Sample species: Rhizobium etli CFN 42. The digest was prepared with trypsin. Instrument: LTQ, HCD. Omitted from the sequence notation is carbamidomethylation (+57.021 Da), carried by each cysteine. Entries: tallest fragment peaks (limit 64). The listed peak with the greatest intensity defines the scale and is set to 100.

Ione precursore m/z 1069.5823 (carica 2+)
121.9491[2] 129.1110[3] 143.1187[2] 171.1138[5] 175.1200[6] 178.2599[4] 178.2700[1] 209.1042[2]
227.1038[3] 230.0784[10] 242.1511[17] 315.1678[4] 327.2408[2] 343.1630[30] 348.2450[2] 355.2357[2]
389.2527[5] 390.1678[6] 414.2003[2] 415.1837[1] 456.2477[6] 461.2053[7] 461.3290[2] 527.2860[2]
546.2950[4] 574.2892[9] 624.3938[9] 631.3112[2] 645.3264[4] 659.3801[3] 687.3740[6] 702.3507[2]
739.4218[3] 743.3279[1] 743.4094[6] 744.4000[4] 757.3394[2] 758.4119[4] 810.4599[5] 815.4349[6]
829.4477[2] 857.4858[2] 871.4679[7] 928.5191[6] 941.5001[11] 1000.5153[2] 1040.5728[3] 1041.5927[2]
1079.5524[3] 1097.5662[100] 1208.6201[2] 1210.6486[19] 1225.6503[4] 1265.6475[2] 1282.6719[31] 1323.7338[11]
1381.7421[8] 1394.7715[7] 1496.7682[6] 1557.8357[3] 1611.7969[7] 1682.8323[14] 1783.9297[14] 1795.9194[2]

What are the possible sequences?
AVALPEYALLPEGAPAADTLR (almost certain, 99%)

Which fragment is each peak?
* 175.1200 = y1+
* 389.2527 = y3+
* 743.4094 = y7+
* 871.4679 = y9+
* 1000.5153 = y10+
* 1097.5662 = y11+
* 1210.6486 = y12+
* 1323.7338 = y13+
* 1394.7715 = y14+
* 1557.8357 = y15+
* 1783.9297 = y17+
* 171.1138 = b2+
* 242.1511 = b3+
* 355.2357 = b4+
* 744.4000 = b7+
* 815.4349 = b8+
* 928.5191 = b9+
* 1079.5524 = y11-H2O+
* 143.1187 = a2+
* 327.2408 = a4+
* 227.1038 = internal PE
* 390.1678 = internal PEY
* 461.2053 = internal PEYA
* 574.2892 = internal PEYAL
* 687.3740 = internal PEYALL